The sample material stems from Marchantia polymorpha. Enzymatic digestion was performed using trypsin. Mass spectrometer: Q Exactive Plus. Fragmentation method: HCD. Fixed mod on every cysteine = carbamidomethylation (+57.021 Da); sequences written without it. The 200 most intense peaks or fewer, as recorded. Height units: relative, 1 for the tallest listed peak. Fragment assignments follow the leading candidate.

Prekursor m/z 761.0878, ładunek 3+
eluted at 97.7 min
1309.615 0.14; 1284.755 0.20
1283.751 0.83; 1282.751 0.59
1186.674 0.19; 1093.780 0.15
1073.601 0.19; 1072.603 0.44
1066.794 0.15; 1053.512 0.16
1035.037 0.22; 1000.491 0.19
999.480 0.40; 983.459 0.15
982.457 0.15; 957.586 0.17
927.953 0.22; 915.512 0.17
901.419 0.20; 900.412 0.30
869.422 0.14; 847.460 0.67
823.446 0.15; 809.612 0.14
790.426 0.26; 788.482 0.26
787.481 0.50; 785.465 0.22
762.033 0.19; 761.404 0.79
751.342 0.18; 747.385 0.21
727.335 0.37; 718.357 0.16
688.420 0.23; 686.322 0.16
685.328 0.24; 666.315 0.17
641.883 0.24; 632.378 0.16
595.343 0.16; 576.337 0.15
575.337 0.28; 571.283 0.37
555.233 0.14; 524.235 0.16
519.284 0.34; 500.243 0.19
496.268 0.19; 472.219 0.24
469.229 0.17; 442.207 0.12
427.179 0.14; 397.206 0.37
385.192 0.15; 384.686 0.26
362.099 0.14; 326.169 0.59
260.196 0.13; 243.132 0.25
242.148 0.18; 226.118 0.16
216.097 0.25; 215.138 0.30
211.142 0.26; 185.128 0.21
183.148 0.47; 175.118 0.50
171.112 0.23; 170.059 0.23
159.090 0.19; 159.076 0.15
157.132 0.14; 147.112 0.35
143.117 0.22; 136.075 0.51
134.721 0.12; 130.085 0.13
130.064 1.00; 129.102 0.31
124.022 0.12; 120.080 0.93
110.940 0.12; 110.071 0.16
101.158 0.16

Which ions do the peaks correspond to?
129.102 [y1-H2O] | 130.085 [y1-NH3] | 147.112 [y1] | 260.196 [y2] | 326.169 [PLD internal] | 397.206 [PLDA internal] | 472.219 [b4] | 571.283 [b5] | 575.337 [y5] | 576.337 [y5+i] | 595.343 [PLDAVV internal] | 641.883 [y12²⁺] | 685.328 [b6] | 688.420 [y6] | 787.481 [y7] | 788.482 [y7+i] | 847.460 [y16-NH3²⁺] | 900.412 [b8] | 901.419 [b8+i] | 957.586 [y9] | 982.457 [b9-NH3] | 983.459 [b9-NH3+i] | 999.480 [b9] | 1000.491 [b9+i] | 1072.603 [y10] | 1073.601 [y10+i] | 1282.751 [y12] | 1283.751 [y12+i] | 1284.755 [y12+2i]

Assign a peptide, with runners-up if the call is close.
PM[Oxidation]LNVNTNVPLDAVVISDILK
Estimated confidence: 99%

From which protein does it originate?
L-dopachrome isomerase (AXG93_4620s1640, A0A176VX06), residues 2 to 22; it is shared, with other genes numbering 1.

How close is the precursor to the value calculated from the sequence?
By calculation the m/z is 761.0872, which means an error of +0.7 ppm.

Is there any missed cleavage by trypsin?
No site was missed.

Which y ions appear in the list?
y1, y2, y5, y6, y7, y9, y10 and y12.